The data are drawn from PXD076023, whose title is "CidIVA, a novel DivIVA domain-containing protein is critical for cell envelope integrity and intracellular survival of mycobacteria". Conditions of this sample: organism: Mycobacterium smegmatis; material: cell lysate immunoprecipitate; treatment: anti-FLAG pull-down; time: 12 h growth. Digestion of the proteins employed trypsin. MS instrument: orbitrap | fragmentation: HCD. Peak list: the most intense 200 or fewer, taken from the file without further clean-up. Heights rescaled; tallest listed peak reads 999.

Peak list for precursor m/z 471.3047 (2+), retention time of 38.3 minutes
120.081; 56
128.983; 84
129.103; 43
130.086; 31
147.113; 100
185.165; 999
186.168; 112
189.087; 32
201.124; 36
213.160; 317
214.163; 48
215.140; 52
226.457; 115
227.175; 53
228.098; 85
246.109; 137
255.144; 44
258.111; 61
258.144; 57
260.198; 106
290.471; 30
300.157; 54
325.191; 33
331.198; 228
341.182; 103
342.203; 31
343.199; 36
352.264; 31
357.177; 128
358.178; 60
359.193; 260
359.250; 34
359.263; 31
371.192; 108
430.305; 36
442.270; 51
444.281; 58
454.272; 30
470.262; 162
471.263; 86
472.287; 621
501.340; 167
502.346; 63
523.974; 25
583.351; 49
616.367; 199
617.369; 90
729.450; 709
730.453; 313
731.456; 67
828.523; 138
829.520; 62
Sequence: LVLDAAVLK
Estimated probability: 0.99
Close rivals: none close
Molecular formula: C44H80N10O12
Calculated mass: 940.5957 Da
Mass error: -0.9 ppm
Neutral mass: 940.595 Da
Order not fixed by the main ion series: none
Assigned peaks:
129.10  y1-H2O
130.09  y1-NH3
147.11  y1
185.17  a2
186.17  a2 isotope
213.16  b2
214.16  b2 isotope
258.11  int DAA
260.20  y2
300.16  int LDA
357.18  int DAAV
358.18  int DAAV isotope
359.26  y3
371.19  int LDAA
430.31  y4
501.34  y5
502.35  y5 isotope
583.35  b6
616.37  y6
617.37  y6 isotope
729.45  y7
730.45  y7 isotope
731.46  y7 2nd isotope
828.52  y8
829.52  y8 isotope